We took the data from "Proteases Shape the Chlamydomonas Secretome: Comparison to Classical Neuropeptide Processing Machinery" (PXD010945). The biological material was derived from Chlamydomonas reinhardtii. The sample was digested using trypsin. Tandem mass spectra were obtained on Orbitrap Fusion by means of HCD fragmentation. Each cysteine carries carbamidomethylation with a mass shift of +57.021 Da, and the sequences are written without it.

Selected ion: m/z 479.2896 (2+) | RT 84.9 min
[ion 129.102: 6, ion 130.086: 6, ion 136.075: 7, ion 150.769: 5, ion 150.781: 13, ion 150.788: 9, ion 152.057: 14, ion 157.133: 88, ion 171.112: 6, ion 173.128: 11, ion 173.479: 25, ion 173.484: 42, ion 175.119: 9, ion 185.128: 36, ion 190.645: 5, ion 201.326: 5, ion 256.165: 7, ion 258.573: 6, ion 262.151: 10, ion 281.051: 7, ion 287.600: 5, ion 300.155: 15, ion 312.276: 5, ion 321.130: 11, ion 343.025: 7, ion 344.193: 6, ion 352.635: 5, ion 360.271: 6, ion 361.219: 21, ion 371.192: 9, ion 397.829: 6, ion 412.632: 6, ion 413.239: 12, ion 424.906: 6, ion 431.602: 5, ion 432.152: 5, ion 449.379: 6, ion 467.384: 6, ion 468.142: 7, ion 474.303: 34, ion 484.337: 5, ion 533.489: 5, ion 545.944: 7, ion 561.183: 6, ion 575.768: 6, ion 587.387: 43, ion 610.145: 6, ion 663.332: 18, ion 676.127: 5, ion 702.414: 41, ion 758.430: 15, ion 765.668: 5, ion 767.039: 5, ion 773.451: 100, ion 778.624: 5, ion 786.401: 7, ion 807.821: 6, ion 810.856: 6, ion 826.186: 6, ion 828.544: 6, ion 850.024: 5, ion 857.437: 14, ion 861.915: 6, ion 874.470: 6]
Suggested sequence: ALADLLVSR [99%]
Modifications: none | Monoisotopic mass: 956.5655 Da | Intensity explained: 51% | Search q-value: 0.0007 | Observed mass: 956.565 Da
Peak identities: 175.119 y1+, 262.151 y2+, 361.219 y3+, 474.303 y4+, 587.387 y5+, 702.414 y6+, 773.451 y7+, 185.128 b2+, 256.165 b3+, 371.192 b4+, 344.193 y3-NH3+, 157.133 a2+, 300.155 internal-LAD, 413.239 internal-LADL